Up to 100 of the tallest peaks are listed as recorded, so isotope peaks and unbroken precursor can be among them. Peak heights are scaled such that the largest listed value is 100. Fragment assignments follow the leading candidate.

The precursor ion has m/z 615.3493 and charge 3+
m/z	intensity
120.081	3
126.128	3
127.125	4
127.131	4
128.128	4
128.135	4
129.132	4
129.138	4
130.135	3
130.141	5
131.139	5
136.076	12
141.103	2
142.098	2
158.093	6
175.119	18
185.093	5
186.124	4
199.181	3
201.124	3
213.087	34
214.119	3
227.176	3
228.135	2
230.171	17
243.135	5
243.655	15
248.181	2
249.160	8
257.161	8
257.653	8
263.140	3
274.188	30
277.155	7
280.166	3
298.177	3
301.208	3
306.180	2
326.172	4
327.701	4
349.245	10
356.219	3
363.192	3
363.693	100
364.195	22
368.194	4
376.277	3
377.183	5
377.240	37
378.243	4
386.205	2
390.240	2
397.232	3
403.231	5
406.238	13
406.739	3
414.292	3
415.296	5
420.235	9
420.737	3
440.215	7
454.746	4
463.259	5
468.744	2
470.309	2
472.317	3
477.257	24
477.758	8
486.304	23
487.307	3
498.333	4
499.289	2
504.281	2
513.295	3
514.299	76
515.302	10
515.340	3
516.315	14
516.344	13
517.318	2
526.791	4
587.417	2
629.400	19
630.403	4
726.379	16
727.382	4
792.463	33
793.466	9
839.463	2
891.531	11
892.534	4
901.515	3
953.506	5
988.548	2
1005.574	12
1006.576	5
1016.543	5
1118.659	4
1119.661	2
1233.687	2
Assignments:
175.119 y1 +R
274.188 y2 +V
403.231 y3 +E
516.315 y4 +I
629.400 y5 +I
792.463 y6 +Y
891.531 y7 +V
1005.574 y8 +N
1118.659 y9 +I
1233.687 y10 +D
377.240 b1 +[+229.1629]-F
514.299 b2 +H
257.653 b2++
306.180 b3++ +P
726.379 b4 +D
363.693 b4++
839.463 b5 +I
420.235 b5++
953.506 b6 +N
477.257 b6++
526.791 b7++ +V
158.093 y1-NH3
257.161 y2-NH3
386.205 y3-NH3
499.289 y4-NH3
988.548 y8-NH3
468.744 b6-NH3++
349.245 a1
486.304 a2
185.093 internal PD-CO
186.124 internal NV-CO
199.181 internal II-CO
213.087 internal PD
214.119 internal NV
227.176 internal II
228.135 internal IN
243.135 internal IE
249.160 internal YI-CO
263.140 internal VY
277.155 internal YI
326.172 internal PDI
356.219 internal IIE
377.183 internal NVY
390.240 internal YII
440.215 internal PDIN
120.081 F immonium
136.076 Y immonium
230.171 whole tag
126.128 reporter ion
127.125 reporter ion
127.131 reporter ion
128.128 reporter ion
128.135 reporter ion
129.132 reporter ion
129.138 reporter ion
130.135 reporter ion
130.141 reporter ion
131.139 reporter ion
364.195 b4++ M+1
378.243 b1 M+1
420.737 b5++ M+1
477.758 b6++ M+1
487.307 a2 M+1
515.302 b2 M+1
517.318 y4 M+1
630.403 y5 M+1
727.382 b4 M+1
793.466 y6 M+1
892.534 y7 M+1
1006.576 y8 M+1
1119.661 y9 M+1
Match: [+229.1629]-FHPDINVYIIEVR
ID confidence: confident
Other candidates: nothing close
Molecular formula: C84[13C]4H135N20[15N]O22
Calculated monoisotopic mass: 1843.0195 Da
Share of listed intensity explained: 86%
Bonds covered: 12 of 12
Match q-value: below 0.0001
Source protein: Versican core protein (Vcan, Q62059)
Position in protein: 1291-1303
Precursor neutral mass: 1843.026 Da
Order not fixed by the main ion series: none

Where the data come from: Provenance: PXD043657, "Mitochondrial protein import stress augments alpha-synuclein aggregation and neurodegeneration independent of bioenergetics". Sample: Mus musculus. Recorded for this sample: material: spinal cord, Triton X-100 insoluble fraction; extract: 0.5% Triton X-100 insoluble fraction. Digested with trypsin. Acquired on Orbitrap Fusion Lumos.